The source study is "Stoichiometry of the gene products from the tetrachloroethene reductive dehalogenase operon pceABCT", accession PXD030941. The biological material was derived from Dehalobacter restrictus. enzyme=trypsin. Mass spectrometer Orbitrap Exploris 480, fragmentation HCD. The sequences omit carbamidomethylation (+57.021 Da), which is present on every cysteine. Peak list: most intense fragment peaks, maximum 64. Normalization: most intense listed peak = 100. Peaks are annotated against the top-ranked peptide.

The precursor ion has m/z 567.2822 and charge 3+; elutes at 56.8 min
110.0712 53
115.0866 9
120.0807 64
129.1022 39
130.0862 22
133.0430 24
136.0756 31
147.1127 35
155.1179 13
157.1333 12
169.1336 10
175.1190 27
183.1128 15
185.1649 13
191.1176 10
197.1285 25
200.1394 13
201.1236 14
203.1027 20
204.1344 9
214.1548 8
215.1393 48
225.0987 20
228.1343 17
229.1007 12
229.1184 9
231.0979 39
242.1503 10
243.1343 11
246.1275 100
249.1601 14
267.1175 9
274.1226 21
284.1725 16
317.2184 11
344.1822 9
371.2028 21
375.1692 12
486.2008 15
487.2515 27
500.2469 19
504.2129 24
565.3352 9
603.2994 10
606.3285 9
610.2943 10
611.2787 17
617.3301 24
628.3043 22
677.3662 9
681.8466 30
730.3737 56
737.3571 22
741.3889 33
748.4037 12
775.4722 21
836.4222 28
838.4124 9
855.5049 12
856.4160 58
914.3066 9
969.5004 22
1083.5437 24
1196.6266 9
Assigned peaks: 147.1127 y1, 284.1725 y2, 371.2028 y3, 500.2469 y4, 628.3043 y5, 741.3889 y6, 856.4160 y7, 969.5004 y8, 1083.5437 y9, 1196.6266 y10, 274.1226 b2, 375.1692 b3, 504.2129 b4, 129.1022 y1-18, 130.0862 y1-17, 610.2943 y5-18, 611.2787 y5-17, 838.4124 y7-18, 486.2008 b4-18, 133.0430 a1, 246.1275 a2, 197.1285 int LT-18, 200.1394 int IN-28, 201.1236 int LD-28, 203.1027 int TE-28, 214.1548 int LQ-28, 215.1393 int LT, 225.0987 int SH, 228.1343 int IN, 229.1184 int LD, 231.0979 int TE, 242.1503 int LQ, 243.1343 int EI, 344.1822 int LTE, 110.0712 immonium H
Possible identities:
1. CLTEINLDLQESHK [0.99]
Chemical formula: C71H118N20O26S
Monoisotopic mass: 1698.8247 Da
Explained intensity: 61%
Organism: Dehalobacter restrictus
Precursor neutral mass: 1698.825 Da
Another precursor seems to contribute: AAEIHSGAVIAASAMIGK (3+, m/z 566.31): 204.1344 y2, 317.2184 y3, 606.3285 y6, 677.3662 y7, 737.3571 b8, 748.4037 y8, 836.4222 b9